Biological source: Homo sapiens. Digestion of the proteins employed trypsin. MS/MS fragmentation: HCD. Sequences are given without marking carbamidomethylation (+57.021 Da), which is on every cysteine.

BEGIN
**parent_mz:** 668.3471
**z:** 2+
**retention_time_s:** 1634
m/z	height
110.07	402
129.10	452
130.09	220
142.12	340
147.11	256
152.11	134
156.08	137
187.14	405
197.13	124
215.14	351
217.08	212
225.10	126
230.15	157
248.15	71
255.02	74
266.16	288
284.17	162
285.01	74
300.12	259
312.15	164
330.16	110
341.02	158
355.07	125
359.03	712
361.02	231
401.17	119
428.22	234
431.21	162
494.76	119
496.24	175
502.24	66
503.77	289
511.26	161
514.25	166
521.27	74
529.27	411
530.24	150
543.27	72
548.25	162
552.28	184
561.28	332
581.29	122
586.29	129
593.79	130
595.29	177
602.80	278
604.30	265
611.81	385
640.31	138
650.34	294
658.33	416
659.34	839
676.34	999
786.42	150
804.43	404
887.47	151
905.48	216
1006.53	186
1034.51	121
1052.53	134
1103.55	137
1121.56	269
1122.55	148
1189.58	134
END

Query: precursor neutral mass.
Evaluating 2 × (m/z − 1.00728) gives 1334.680 Da.

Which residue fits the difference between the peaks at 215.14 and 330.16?
The gap amounts to 115.02; the matching residue is aspartate (D) at residue mass 115.03.

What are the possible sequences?
1. LTDTTKFTGSHK	confident, 99%

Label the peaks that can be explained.
Imm-H = 110.07 | y1-H2O = 129.10 | y1-NH3 = 130.09 | y1 = 147.11 | a2 = 187.14 | b2-H2O = 197.13 | b2 = 215.14 | internal TD = 217.08 | internal SH = 225.10 | internal TK = 230.15 | y2-H2O = 266.16 | y2 = 284.17 | b3-H2O = 312.15 | b3 = 330.16 | y4 = 428.22 | b4 = 431.21 | y9-H2O²⁺ = 494.76 | y9²⁺ = 503.77 | y5-H2O = 511.26 | b5-H2O = 514.25 | y5 = 529.27 | y10-H2O²⁺ = 552.28 | y10²⁺ = 561.28 | b11-H2O²⁺ = 586.29 | b11²⁺ = 595.29 | y11-H2O²⁺ = 602.80 | y11²⁺ = 611.81 | y6-H2O = 658.33 | p-H2O²⁺ = 659.34 | y6 = 676.34 | y7-H2O = 786.42 | y7 = 804.43 | y8-H2O = 887.47 | y8 = 905.48 | y9 = 1006.53 | b10-H2O = 1034.51 | b10 = 1052.53 | y10-H2O = 1103.55 | y10 = 1121.56 | b11 = 1189.58

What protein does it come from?
Tubulin polymerization-promoting protein (TPPP, O94811), residues 166 to 177.

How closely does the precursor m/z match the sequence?
The calculated value is m/z 668.3488, and the resulting error is -2.5 ppm.